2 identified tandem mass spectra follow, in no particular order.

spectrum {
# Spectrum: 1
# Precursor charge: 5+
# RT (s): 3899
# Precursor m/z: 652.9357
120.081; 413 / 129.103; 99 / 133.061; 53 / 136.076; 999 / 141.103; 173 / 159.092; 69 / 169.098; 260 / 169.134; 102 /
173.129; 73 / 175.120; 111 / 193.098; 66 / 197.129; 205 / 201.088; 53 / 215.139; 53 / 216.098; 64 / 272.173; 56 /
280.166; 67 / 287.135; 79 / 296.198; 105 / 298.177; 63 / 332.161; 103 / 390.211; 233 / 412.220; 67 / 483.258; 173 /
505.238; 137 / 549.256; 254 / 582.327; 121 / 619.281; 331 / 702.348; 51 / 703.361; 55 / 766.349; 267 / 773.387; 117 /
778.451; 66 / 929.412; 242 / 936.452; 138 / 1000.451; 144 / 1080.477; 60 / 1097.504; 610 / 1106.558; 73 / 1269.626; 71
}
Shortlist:
#1 MKEIAEAYLGYPVTNAVITVPAYFNDSQR (prob. 90%)
Peak identities: Y immonium (136.076); y9 (1097.504); F immonium (120.081); y5 (619.281); y6 (766.349); int(PA) (169.098); y9++ (549.256); y7 (929.412); y3 (390.211); int(PV) (197.129); int(PVTNA) (483.258); int(PA-CO) (141.103); y8 (1000.451); b8 (936.452); y4 (505.238); int(PVTNAV) (582.327); b7 (773.387); y1 (175.120); int(PAY) (332.161); int(PV-CO) (169.134); int(TNA) (287.135); b10 (1106.558); b11 (1269.626); int(PVT-H2O) (280.166); int(PVTN) (412.220); int(TN) (216.098); int(PVT) (298.177); y9-NH3 (1080.477); int(IT) (215.139); int(AE) (201.088); b6 (702.348)

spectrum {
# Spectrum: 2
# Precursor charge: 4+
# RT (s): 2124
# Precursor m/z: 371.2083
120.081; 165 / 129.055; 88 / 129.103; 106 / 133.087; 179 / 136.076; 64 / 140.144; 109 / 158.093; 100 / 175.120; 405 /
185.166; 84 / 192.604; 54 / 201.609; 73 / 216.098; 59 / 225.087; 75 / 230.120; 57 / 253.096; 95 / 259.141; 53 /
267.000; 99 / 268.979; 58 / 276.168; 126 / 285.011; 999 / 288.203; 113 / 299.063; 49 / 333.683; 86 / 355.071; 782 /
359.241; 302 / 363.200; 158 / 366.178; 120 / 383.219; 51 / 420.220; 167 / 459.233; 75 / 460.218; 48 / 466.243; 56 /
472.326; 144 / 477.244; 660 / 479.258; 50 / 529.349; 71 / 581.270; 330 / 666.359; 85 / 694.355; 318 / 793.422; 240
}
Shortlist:
#1 SQIHDIVLVGGSTR (prob. 99%)
Peak identities: y5 (477.244); y1 (175.120); b5 (581.270); b6 (694.355); b7 (793.422); y4 (420.220); y3 (363.200); y2 (276.168); int(IHD) (366.178); y1-NH3 (158.093); int(HD) (253.096); a6 (666.359); y5-H2O (459.233); y4-H2O++ (201.609); b2 (216.098); y5-H2O++ (230.120); b4 (466.243); y2-NH3 (259.141); y5-NH3 (460.218)

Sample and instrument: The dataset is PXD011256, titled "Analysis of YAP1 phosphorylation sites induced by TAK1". The sample was obtained from Homo sapiens. Enzyme used for proteolysis: trypsin. MS2 spectra: HCD, acquired on LTQ Orbitrap Elite.